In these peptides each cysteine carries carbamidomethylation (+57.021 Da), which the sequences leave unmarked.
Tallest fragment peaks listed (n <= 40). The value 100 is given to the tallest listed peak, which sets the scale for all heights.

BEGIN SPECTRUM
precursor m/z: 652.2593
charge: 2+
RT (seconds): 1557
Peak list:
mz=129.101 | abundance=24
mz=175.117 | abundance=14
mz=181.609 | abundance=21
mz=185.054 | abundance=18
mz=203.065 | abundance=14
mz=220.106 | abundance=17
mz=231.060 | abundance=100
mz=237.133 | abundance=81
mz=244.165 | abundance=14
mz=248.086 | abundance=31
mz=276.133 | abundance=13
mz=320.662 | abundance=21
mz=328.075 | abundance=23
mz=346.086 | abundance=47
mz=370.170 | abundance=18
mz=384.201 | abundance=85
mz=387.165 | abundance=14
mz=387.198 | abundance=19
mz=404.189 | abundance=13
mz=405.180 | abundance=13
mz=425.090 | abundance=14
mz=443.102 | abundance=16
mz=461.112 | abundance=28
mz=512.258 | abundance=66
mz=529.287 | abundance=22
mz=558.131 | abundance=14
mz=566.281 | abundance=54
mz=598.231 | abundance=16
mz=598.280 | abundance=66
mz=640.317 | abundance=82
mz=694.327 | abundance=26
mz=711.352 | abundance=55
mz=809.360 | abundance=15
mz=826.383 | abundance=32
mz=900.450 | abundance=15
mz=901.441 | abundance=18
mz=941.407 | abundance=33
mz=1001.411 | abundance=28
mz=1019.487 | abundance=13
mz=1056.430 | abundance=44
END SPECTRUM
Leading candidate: VHFQQADDDND
Probability correct: 0.99
Alternatives: none close
Modifications: none
Bond coverage: 8 of 10
Measured neutral mass: 1302.504 Da
Specificity: one end was not made by the enzyme
Order not fixed by the main ion series: V1-H2, N10-D11
Interpreted peaks: 231.060 -> y2-NH3; 237.133 -> b2; 248.086 -> y2; 276.133 -> internal-FQ; 320.662 -> b5^2; 346.086 -> y3-NH3; 384.201 -> b3; 404.189 -> internal-FQQ; 405.180 -> b7-NH3^2; 461.112 -> y4-NH3; 512.258 -> b4; 640.317 -> b5; 694.327 -> b6-NH3; 711.352 -> b6; 809.360 -> b7-NH3; 826.383 -> b7; 941.407 -> b8; 1056.430 -> b9

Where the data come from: Proteins were digested with trypsin. Measured on Orbitrap Fusion Lumos (HCD).